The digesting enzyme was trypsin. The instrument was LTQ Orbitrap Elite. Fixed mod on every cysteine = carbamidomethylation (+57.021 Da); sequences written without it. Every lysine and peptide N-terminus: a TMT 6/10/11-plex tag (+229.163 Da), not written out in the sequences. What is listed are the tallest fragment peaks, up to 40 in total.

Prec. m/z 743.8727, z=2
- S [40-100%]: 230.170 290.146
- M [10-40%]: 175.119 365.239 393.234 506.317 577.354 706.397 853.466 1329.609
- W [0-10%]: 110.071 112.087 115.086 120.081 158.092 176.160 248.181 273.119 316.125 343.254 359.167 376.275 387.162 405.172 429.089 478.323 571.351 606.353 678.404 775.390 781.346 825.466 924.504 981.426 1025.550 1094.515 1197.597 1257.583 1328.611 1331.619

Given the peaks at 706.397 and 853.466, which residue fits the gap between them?
With a residue mass of 147.068, phenylalanine (F) matches the gap of 147.069.

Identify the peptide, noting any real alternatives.
YLAEFATGN(deam)DR, 99%

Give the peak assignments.
175.119 [y1], 290.146 [y2], 405.172 [y3], 781.346 [y7], 981.426 [y9], 1094.515 [y10], 393.234 [b1], 506.317 [b2], 577.354 [b3], 706.397 [b4], 853.466 [b5], 924.504 [b6], 1025.550 [b7], 1197.597 [b9], 158.092 [y1-NH3], 273.119 [y2-NH3], 387.162 [y3-H2O], 365.239 [a1], 478.323 [a2], 678.404 [a4], 825.466 [a5], 112.087 [R-NH3 immonium], 120.081 [F immonium], 230.170 [cleaved tag]